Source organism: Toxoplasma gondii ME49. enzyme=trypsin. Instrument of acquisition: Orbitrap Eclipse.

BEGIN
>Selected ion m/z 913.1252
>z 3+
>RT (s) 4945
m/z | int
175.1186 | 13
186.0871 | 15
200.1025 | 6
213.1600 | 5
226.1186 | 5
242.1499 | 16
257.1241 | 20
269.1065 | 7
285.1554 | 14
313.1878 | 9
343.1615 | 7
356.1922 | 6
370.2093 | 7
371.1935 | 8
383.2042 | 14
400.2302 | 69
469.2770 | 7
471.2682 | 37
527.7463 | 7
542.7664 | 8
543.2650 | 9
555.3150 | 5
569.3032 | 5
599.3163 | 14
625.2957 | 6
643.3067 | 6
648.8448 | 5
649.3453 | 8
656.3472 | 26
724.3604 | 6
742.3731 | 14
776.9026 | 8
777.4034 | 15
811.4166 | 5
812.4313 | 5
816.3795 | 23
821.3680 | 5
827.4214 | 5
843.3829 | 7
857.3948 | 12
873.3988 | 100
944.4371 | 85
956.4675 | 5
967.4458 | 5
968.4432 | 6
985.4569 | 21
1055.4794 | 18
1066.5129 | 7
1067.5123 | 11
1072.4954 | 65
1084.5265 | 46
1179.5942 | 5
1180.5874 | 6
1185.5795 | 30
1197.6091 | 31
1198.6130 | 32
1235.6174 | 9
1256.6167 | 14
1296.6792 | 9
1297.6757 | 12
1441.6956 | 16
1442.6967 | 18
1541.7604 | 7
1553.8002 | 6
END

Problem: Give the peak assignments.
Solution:
175.1186  y1
186.0871  int GQ
200.1025  int QA
213.1600  int VI
226.1186  int PQ
242.1499  b3
257.1241  int GQA
285.1554  int VGQ
313.1878  int QAL
343.1615  int QVD
356.1922  int VGQA
370.2093  int GQAL
371.1935  b4
383.2042  y3-NH3
400.2302  y3
471.2682  y4
625.2957  b7-H2O
643.3067  b7
656.3472  y6
724.3604  b8-H2O
742.3731  b8
816.3795  y7
827.4214  y16++
857.3948  b9
873.3988  y8
944.4371  y9
967.4458  b10-H2O
985.4569  b10
1066.5129  b11-H2O
1072.4954  y10
1084.5265  b11
1179.5942  b12-H2O
1180.5874  b12-NH3
1185.5795  y11
1197.6091  b12
1198.6130  b12 iso1
1256.6167  y12
1296.6792  b13
1297.6757  b13 iso1
1441.6956  y14
1442.6967  y14 iso1

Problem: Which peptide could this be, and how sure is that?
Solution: AGIEGSQVDQVIVGQALQAGC[Carbamidomethyl]GQAPQR
Confidence in the match: confident